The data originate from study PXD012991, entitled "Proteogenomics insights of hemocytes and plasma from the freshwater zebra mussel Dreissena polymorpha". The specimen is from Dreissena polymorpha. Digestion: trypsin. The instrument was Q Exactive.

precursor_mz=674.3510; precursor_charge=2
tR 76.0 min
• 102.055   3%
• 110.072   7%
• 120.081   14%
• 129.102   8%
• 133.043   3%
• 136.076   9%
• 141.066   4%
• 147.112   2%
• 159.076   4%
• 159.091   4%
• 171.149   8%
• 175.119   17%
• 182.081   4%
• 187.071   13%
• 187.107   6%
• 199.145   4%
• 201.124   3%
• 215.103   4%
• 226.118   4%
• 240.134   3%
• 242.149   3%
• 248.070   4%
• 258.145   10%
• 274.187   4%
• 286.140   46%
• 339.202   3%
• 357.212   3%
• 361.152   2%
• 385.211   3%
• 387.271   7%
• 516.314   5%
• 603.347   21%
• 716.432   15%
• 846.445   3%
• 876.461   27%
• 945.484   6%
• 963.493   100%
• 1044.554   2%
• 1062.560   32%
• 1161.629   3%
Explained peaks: 175.119 is y1, 274.187 is y2, 387.271 is y3, 516.314 is y4, 603.347 is y5, 716.432 is y6, 876.461 is y7, 963.493 is y8, 1062.560 is y9, 1161.629 is y10, 187.071 is b2, 286.140 is b3, 385.211 is b4, 945.484 is y8-H2O, 1044.554 is y9-H2O, 159.076 is a2, 258.145 is a3, 357.212 is a4, 171.149 is internal VV-CO, 187.107 is internal VS, 199.145 is internal VV, 201.124 is internal LS, 215.103 is internal DV, 248.070 is internal SC[Carbamidomethyl], 361.152 is internal SC[Carbamidomethyl]L, 102.055 is immonium E, 133.043 is immonium C(cam)
Likeliest peptide: ADVVSC[Carbamidomethyl]LSEIVR 0.99
Calculated monoisotopic mass: 1346.6864 Da | Matched intensity: 84% | Cleavages seen: 10 of 11 | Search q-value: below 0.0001 | Order not shown by the fragments: A1-D2